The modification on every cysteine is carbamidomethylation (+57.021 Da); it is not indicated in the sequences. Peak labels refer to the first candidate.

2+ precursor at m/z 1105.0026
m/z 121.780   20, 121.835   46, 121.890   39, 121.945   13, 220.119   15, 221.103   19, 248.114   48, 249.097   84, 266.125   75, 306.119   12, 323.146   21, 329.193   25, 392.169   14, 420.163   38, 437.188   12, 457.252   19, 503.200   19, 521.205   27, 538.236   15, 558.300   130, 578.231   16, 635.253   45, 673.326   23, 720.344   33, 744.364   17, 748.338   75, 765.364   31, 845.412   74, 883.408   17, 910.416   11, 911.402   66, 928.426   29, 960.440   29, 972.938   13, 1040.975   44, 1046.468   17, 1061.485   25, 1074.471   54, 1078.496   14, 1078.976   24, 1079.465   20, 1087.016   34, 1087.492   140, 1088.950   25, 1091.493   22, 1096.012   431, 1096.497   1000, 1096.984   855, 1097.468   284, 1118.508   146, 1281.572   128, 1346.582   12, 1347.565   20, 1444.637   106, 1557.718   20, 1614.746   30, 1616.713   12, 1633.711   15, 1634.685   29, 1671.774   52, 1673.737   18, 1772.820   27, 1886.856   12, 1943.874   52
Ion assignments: 1096.497 p-NH3²⁺; 1118.508 y12; 558.300 y6; 1281.572 y13; 1444.637 y14; 249.097 b2-NH3; 266.125 b2; 748.338 b8-NH3; 845.412 y9; 911.402 b9-NH3; 1074.471 b10-NH3; 1943.874 y20; 1671.774 y17; 248.114 b2-H2O; 635.253 b7-NH3; 1040.975 y21²⁺; 420.163 b4-NH3; 765.364 b8; 1614.746 y16; 1634.685 b16-NH3; 960.440 y10; 928.426 b9; 1772.820 y18; 521.205 b5-NH3; 329.193 y3; 1061.485 y11; 673.326 y7; 1091.493 b10; 323.146 b3; 1557.718 y15; 1347.565 b13-NH3; 457.252 y5; 744.364 y8; 578.231 b6-NH3; 538.236 b5; 306.119 b3-NH3; 1886.856 y19; 1346.582 b13-H2O; 437.188 b4; 910.416 b9-H2O
Call: QHGNTGGLYYGTDTADTGAGPR (confident, 99%)
Molecular formula: C92H137N29O35; Precursor error: +3.4 ppm; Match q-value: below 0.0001; Neutral mass: 2207.991 Da; Residues whose order the peaks leave open: G18-A19, G20-R22

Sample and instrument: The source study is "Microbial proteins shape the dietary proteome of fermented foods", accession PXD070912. Enzymatic digestion was performed using trypsin. Fragmentation: HCD; instrument: Orbitrap Exploris 480.